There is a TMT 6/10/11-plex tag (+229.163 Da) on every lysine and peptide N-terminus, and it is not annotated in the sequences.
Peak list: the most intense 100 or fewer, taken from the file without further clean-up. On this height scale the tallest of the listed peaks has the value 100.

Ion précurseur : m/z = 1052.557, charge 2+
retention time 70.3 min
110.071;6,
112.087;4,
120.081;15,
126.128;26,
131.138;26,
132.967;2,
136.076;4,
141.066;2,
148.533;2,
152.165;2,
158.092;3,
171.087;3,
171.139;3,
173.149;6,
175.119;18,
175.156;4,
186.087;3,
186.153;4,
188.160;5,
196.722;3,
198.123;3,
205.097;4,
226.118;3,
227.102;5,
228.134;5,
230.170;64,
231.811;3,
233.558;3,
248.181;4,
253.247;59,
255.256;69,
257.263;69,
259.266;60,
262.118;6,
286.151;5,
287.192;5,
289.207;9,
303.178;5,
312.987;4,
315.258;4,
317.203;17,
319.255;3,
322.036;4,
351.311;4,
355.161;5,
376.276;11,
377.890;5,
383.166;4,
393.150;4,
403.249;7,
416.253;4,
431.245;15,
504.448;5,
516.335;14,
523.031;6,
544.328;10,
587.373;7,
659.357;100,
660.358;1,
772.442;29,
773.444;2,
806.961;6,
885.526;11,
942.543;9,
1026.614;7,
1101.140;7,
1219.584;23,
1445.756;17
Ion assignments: y1 = 175.119; y2 = 303.178; y11 = 1219.584; y13 = 1445.756; b1 = 317.203; b2 = 431.245; b3 = 544.328; b4 = 659.357; b5 = 772.442; b6 = 885.526; b7 = 942.543; y1-NH3 = 158.092; y2-NH3 = 286.151; a1 = 289.207; a2 = 403.249; a3 = 516.335; int GFG = 262.118; Imm-R-NH3 = 112.087; Imm-F = 120.081; intact tag = 230.170; tag reporter = 126.128; tag reporter = 131.138; b4 iso1 = 660.358; b5 iso1 = 773.444
What it could be: {"SNLDLLGFGINAENNQR": "99%"}
Chemical formula: C87[13C]4H147N26[15N]O30
Bonds covered: 9 of 16
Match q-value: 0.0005
Order not fixed by the main ion series: F8-N15

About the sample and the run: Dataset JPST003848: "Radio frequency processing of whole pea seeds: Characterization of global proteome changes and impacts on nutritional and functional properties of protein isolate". organism=Lathyrus oleraceus subsp. oleraceus. Digestion of the proteins employed trypsin. MS instrument: Q Exactive.